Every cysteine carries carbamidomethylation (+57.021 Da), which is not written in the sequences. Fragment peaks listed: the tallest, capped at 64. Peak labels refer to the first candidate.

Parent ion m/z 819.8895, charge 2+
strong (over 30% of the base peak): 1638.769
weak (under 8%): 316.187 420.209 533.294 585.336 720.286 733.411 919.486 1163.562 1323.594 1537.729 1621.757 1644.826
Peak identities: 420.21 y(4)+, 533.29 y(5)+ +I, 733.41 y(7)+ +SI, 919.49 y(8)+ +W, 1163.56 y(10)+ +DE, 1323.59 y(11)+ +C, 1537.73 y(12)+ +K(hib), 316.19 b(2)+ +TK(hib), 720.29 b(5)+ +CDE, 1638.77 precursor+
Candidate: TK(hib)CDEWSIISEGK
ID confidence: 90%
Modified residues: hydroxyisobutyrylation on K2
Monoisotopic mass: 1637.7607 Da
Precursor mass error: +2.3 ppm
Explained intensity: 95%
Bond coverage: 7 of 12
Neutral mass: 1637.764 Da
Order taken from the database: D4-E5, S7-I8, S10-K13

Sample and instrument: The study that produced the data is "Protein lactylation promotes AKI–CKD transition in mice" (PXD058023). Source organism: Mus musculus. The sample: material: kidney. Cleaved with trypsin. Tandem mass spectra were obtained on timsTOF Pro. These are deconvoluted peaks, so an ion of higher charge, the precursor included, can appear at its 1+ m/z.